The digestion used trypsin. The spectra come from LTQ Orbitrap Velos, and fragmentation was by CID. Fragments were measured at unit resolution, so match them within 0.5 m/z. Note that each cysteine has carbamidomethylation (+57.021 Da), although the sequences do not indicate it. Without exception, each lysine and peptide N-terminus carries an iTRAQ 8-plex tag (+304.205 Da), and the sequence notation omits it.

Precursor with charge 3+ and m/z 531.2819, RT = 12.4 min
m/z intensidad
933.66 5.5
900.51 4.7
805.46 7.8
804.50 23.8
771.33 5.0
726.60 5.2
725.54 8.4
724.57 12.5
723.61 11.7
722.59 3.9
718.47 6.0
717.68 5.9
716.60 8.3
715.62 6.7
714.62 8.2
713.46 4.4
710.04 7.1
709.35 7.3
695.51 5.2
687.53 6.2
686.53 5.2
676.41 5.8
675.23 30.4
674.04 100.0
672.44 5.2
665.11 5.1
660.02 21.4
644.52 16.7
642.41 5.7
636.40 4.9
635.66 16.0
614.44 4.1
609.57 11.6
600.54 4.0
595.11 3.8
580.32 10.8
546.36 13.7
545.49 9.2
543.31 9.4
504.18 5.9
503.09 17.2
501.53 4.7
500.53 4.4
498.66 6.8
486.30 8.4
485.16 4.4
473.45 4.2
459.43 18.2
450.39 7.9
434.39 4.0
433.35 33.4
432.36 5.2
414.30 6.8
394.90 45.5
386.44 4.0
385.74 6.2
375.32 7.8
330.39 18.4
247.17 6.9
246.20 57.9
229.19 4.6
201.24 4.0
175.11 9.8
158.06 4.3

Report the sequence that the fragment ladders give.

Given a precursor m/z of 531.2819 and a charge of 3+, the neutral mass equals 1590.824 Da.

Reading the y ions from the C-terminus, with water plus a proton (19.018) as the start:
y1 175.11: +156.09 = R
y2 246.20: +71.09 = A
y3 375.32: +129.12 = E
y4 503.09: +127.77 = Q
Last y ion to whole peptide (MH+): 1088.74 = an open gap

The b series goes from the N-terminus, and its starting value is a proton (1.007):
b1 433.35: +432.34 = Q with the terminal +304.21
b2 546.36: +113.01 = L/I
b4 804.50: +258.14 = tentatively E + E
b5 933.66: +129.16 = E

Given the precursor mass, the b ion at 933.66 and the y ion at 503.09 break bonds that are 156.09 apart: R

Together the steps give QL<gap 258.14>ERQEAR, with each open stretch written as its mass. Read L as L or I.

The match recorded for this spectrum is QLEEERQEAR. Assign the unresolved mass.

258.14: EE, 258.085 by calculation
Whole peptide: calculated 1590.827 Da, measured 1590.824.

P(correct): 0.99
Explained peaks: 175.11 y1, 246.20 y2, 375.32 y3, 503.09 y4, 330.39 y5(2+), 394.90 y6(2+), 459.43 y7(2+), 580.32 y9(2+), 433.35 b1, 546.36 b2, 804.50 b4, 933.66 b5, 545.49 b6(2+), 609.57 b7(2+), 674.04 b8(2+), 709.35 b9(2+), 158.06 y1-NH3, 486.30 y4-NH3, 434.39 b1 M+1, 504.18 y4 M+1, 805.46 b4 M+1